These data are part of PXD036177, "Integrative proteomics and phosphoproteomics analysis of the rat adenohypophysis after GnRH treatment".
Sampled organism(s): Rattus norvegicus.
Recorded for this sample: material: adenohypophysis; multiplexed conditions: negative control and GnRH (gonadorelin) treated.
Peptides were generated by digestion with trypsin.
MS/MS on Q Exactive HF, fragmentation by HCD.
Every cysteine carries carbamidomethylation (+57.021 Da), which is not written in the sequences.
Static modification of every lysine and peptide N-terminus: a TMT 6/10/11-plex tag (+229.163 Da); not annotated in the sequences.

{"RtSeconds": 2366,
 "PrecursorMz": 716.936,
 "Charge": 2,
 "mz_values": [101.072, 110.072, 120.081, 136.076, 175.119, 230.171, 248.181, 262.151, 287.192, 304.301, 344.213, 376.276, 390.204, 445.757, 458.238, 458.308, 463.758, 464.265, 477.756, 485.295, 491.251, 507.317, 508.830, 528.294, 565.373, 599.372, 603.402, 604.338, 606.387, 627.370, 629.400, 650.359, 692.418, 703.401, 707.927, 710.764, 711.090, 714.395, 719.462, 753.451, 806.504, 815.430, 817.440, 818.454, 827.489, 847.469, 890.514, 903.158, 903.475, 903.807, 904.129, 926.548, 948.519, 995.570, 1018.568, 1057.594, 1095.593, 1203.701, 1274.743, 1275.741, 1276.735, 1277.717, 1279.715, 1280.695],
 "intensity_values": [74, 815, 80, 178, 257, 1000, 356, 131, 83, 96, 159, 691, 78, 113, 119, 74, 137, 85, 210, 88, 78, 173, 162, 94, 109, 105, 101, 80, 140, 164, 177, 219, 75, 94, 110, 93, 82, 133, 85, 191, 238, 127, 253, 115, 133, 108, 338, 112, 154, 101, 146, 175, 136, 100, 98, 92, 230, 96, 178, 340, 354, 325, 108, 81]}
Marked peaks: 376.276: y1 +K, 507.317: y2 +M, 606.387: y3 +V, 719.462: y4 +I, 806.504: y5 +S, 287.192: b1 +G, 344.213: b2 +G, 528.294: b4 +PS, 627.370: b5 +V, 714.395: b6 +S, 827.489: b7 +I, 926.548: b8 +V, 1057.594: b9 +M, 599.372: a5, 707.927: p-H2O++, 230.171: intact tag
Sequence: GGPSVSIVMK
Confidence: 99%
Modifications: only the fixed ones
Theoretical neutral mass: 1431.8525 Da
Bonds covered: 8 of 9
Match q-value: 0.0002
Protein match: Tapasin-related protein (Tapbpl, A6ILT2)
Taxon: Rattus norvegicus
Residues the ladder does not order: P3-S4
Likely co-fragmented peptide: GM[Oxidation]GLVNHVFTEDNLK, charge 3, m/z 716.72; its peaks: 491.251: b3, 603.402: y3, 604.338: b4, 703.401: b5, 817.440: b6, 847.469: y5, 948.519: y6, 1095.593: y7